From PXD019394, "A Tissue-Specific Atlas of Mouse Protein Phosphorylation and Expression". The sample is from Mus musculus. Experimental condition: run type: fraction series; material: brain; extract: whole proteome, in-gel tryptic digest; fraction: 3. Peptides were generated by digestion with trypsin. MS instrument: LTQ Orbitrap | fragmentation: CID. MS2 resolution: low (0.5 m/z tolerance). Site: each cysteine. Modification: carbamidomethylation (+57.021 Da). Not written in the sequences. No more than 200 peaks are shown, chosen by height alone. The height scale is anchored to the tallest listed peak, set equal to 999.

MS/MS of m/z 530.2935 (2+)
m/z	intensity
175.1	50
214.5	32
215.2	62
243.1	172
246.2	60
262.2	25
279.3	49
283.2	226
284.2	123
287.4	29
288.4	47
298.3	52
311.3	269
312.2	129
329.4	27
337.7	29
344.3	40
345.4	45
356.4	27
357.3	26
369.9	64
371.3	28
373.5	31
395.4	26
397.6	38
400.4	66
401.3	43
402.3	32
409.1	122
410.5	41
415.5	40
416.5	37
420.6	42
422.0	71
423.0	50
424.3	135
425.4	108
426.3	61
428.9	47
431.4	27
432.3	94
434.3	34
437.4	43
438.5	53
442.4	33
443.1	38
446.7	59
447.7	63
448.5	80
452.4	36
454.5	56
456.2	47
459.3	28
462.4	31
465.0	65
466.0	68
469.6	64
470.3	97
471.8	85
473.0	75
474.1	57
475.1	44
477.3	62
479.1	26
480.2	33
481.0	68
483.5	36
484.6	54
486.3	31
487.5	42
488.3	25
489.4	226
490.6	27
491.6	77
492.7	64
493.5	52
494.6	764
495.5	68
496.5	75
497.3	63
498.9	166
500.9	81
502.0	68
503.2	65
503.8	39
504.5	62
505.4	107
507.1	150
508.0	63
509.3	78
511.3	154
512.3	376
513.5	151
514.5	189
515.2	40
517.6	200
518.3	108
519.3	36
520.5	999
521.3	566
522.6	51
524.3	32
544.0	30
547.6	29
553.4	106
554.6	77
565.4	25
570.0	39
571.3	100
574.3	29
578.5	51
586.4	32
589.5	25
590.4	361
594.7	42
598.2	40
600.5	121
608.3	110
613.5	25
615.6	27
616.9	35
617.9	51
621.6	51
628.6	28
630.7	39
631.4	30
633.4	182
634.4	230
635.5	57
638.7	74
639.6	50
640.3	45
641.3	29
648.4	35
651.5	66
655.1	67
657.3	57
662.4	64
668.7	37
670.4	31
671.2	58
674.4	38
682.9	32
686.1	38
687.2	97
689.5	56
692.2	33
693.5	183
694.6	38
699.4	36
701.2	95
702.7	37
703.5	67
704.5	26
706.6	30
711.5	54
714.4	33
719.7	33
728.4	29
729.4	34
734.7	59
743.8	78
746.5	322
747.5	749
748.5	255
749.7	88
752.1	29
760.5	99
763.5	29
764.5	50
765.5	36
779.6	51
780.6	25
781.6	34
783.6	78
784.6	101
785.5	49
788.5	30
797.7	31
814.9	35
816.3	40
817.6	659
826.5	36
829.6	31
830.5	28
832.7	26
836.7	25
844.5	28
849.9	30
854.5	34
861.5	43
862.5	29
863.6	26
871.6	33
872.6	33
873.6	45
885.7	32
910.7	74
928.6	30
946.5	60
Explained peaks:
175.1	y1 +R
262.2	y2 +S
432.3	y4 +GL
489.4	y5 +G
590.4	y6 +T
760.5	y8 +GL
817.6	y9 +G
243.1	b2 +LE
470.3	b5 +GGL
571.3	b6 +T
553.4	b6-H2O
490.6	y5 isotope
First choice: LEGGLTGGLSR [0.99]
Mods: none
Elemental formula: C44H78N14O16
Mass error: +0.4 ppm
Explained intensity: 12%
Backbone bonds with an ion: 7 of 10
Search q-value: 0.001
From protein: Formin-2 (Fmn2, Q9JL04)
Location: 448-458
Neutral mass: 1058.572 Da
Order not shown by the fragments: L1-E2, G4-L5, G8-L9